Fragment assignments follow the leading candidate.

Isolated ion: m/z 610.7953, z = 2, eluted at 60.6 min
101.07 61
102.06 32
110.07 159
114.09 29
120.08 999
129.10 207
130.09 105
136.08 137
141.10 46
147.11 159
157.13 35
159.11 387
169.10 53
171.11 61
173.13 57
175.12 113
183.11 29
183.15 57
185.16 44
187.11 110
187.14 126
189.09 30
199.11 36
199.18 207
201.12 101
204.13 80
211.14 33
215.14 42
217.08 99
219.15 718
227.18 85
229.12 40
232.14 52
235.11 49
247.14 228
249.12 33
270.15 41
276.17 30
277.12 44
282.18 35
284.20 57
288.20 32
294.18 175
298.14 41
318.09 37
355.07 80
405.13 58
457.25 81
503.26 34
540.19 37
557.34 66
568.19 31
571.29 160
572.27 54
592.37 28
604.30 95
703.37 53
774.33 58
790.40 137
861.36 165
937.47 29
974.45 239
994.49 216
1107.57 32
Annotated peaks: y_1 +K = 147.11, y_2 +F = 294.18, y_3 +Y = 457.25, y_4 +D = 572.27, y_6 +SD = 774.33, y_7 +S = 861.36, y_8 +L = 974.45, b_2 +FV = 247.14, y_1-H2O = 129.10, y_1-NH3 = 130.09, y_2-H2O = 276.17, a_2 = 219.15, int LS-CO = 173.13, int LS-H2O = 183.11, int LS = 201.12, int SDD = 318.09, int SSDD = 405.13, imm F = 120.08, imm Y = 136.08
Sequence: FVLSSDDYFK
Estimated probability: 99%
Calculated monoisotopic mass: 1219.5761 Da
Precursor mass error: -0.0 ppm
Intensity explained: 52%
Cleavages seen: 7 of 9
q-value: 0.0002
Measured neutral mass: 1219.576 Da
Peptide ends: one end was not made by the enzyme

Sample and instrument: The biological source of the sample is Drosophila melanogaster. Peptides were produced with trypsin as the protease. MS/MS on Q Exactive, fragmentation by HCD.